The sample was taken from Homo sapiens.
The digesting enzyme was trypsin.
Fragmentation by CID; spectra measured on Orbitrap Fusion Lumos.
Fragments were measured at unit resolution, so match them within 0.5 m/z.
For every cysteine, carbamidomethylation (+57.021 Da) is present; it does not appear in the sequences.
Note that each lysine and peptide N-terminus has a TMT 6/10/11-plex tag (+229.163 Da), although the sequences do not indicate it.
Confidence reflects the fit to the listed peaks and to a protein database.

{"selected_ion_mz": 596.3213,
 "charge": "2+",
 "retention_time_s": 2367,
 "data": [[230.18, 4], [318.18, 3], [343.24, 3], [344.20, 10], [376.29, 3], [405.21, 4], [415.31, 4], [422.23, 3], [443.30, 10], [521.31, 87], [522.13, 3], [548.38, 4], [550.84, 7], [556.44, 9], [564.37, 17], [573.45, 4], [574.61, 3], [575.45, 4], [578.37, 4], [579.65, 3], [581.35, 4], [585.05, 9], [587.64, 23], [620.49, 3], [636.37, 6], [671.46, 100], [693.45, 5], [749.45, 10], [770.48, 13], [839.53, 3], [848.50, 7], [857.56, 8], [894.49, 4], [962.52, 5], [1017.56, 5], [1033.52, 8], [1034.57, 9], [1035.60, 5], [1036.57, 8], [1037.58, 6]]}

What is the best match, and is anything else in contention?
NVLDVSCR [almost certain]

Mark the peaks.
318.18 → y2-NH3
344.20 → b1
405.21 → y3-NH3
415.31 → a2
422.23 → y3
443.30 → b2
521.31 → y4
522.13 → y4 iso1
556.44 → b3
587.64 → p-H2O++
636.37 → y5
671.46 → b4
749.45 → y6
770.48 → b5
839.53 → b6-H2O
848.50 → y7
857.56 → b6
1017.56 → b7